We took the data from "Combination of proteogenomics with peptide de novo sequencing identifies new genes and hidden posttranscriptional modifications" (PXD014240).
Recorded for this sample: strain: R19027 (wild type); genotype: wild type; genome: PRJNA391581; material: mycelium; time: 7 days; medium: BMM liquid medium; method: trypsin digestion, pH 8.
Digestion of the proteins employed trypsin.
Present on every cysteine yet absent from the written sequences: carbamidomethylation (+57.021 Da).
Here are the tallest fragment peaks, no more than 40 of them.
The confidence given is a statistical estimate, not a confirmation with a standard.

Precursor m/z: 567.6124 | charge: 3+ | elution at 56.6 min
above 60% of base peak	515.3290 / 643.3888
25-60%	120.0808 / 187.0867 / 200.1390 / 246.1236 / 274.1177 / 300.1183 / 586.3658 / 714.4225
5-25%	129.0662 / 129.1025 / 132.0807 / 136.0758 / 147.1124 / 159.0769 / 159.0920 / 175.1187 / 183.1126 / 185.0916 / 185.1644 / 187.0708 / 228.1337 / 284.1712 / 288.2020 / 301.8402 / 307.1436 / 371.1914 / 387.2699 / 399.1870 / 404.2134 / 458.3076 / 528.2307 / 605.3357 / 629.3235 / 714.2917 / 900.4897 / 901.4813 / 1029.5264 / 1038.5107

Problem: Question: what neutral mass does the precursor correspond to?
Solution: In daltons, 1699.815, from (m/z − 1.00728) × 3.

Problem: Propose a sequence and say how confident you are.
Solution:
1) SWPSDVEGEAGAGAVLR (prob. 99%)

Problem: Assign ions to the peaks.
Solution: 129.0662 AG internal; 159.0769 EG-28 internal; 159.0920 W immonium; 175.1187 y(1); 185.0916 PS internal; 187.0708 EG internal; 228.1337 GAV internal; 246.1236 a(2); 274.1177 b(2); 288.2020 y(2); 300.1183 PSD internal; 387.2699 y(3); 399.1870 PSDV internal; 458.3076 y(4); 515.3290 y(5); 528.2307 PSDVE internal; 586.3658 y(6); 643.3888 y(7); 714.4225 y(8); 900.4897 y(10); 1029.5264 y(11)

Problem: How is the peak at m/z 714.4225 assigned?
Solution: For m/z 714.4225, the assignment is y(8): the last 8 residues (AGAGAVLR), charge 1+.

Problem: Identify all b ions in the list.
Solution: b2.